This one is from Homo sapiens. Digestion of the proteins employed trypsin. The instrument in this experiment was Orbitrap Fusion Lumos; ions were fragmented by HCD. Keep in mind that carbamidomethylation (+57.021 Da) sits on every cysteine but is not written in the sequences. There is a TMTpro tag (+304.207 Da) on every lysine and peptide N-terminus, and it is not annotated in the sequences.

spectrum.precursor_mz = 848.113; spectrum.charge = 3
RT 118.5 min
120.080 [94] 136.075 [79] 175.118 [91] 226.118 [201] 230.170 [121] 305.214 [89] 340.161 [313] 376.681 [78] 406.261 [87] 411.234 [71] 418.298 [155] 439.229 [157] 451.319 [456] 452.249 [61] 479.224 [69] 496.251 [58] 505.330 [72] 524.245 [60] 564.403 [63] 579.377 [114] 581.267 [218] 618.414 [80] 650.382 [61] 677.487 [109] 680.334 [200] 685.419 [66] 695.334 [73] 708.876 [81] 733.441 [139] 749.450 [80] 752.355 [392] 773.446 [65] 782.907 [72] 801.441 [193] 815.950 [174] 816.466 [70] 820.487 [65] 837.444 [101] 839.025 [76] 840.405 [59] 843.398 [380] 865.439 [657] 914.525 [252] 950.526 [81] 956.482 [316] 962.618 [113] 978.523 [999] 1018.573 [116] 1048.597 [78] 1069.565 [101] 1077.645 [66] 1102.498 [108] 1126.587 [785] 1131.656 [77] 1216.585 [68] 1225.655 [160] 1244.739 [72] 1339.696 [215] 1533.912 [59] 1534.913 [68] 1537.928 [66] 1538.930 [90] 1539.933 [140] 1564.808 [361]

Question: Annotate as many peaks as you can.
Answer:
ion	m/z
b7	978.523
y10	1126.587
b6	865.439
b5	752.355
y7	843.398
y14	1564.808
y8	956.482
internal PQN	340.161
b7-CH4SO	914.525
y5	581.267
y12	1339.696
internal PQ	226.118
y6	680.334
b6-CH4SO	801.441
y11	1225.655
internal PQNV	439.229
y9	1069.565
a6	837.444
y1	175.118
whole tag	305.214
a7	950.526
Imm-Y	136.075
b4	695.334
y14^2	782.907
b1	452.249
y4	524.245
internal PQNVG	496.251

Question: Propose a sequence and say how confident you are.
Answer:
  M(ox)GGEGLLPQNVGLLYVGGYER - 0.99

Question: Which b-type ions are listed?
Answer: b1, b4, b5, b6 and b7.

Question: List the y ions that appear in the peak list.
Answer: y1, y4, y5, y6, y7, y8, y9, y10, y11, y12 and y14.

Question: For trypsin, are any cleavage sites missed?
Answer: No.